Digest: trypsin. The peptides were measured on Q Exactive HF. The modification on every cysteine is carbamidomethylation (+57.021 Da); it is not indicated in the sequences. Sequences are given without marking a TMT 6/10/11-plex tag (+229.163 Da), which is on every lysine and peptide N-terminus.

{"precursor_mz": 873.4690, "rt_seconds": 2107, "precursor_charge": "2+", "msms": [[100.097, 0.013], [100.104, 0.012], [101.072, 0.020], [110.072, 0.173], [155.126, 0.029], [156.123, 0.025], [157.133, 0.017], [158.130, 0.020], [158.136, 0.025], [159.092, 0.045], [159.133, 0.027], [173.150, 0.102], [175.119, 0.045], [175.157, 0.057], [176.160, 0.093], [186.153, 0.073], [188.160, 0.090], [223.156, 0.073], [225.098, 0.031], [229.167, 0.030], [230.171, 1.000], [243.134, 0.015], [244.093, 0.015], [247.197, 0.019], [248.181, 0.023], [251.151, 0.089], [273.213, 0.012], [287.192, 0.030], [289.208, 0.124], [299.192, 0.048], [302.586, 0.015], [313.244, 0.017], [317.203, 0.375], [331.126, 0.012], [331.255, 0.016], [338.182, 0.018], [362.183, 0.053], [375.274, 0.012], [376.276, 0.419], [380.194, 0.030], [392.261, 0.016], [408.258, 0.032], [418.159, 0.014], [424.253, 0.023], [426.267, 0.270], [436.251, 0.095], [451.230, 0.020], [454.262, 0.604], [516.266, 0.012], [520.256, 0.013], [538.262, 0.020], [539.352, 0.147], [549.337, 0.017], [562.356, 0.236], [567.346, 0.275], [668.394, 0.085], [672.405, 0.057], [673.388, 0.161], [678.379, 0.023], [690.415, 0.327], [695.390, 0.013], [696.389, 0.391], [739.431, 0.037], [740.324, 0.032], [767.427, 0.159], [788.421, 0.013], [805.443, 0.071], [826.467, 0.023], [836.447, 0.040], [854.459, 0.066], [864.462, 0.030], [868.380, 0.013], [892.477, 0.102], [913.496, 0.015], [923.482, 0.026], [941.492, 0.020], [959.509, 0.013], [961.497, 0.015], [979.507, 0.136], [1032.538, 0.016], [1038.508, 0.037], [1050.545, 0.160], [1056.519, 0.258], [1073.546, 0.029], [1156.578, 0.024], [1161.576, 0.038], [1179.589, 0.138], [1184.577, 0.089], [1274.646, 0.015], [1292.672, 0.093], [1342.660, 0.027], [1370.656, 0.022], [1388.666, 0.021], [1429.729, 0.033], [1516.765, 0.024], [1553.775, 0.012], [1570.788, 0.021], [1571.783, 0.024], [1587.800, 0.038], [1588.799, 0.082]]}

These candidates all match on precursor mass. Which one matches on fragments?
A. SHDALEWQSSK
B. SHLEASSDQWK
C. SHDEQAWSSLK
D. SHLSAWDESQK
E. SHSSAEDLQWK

SHLEASSDQWK, listed as B.

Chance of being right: 99%
Assigned peaks:
m/z 101.072: imm. Q
m/z 110.072: imm. H
m/z 159.092: imm. W
m/z 223.156: int. HL-CO
m/z 230.171: cleaved tag
m/z 243.134: int. LE
m/z 244.093: int. DQ
m/z 251.151: int. HL
m/z 289.208: a1
m/z 317.203: b1
m/z 331.126: int. SDQ
m/z 362.183: int. HLE-H2O
m/z 376.276: y1
m/z 380.194: int. HLE
m/z 418.159: int. SSDQ
m/z 426.267: a2
m/z 436.251: b2-H2O
m/z 451.230: int. HLEA
m/z 454.262: b2
m/z 539.352: a3
m/z 549.337: b3-H2O
m/z 562.356: y2
m/z 567.346: b3
m/z 668.394: a4
m/z 672.405: y3-H2O
m/z 673.388: y3-NH3
m/z 678.379: b4-H2O
m/z 690.415: y3
m/z 696.389: b4
m/z 739.431: a5
m/z 767.427: b5
m/z 788.421: y4-NH3
m/z 805.443: y4
m/z 826.467: a6
m/z 836.447: b6-H2O
m/z 854.459: b6
m/z 864.462: precursor-H2O++
m/z 892.477: y5
m/z 913.496: a7
m/z 923.482: b7-H2O
m/z 941.492: b7
m/z 961.497: y6-H2O
m/z 979.507: y6
m/z 1032.538: y7-H2O
m/z 1038.508: b8-H2O
m/z 1050.545: y7
m/z 1056.519: b8
m/z 1156.578: a9
m/z 1161.576: y8-H2O
m/z 1179.589: y8
m/z 1184.577: b9
m/z 1292.672: y9
m/z 1342.660: a10
m/z 1370.656: b10
m/z 1429.729: y10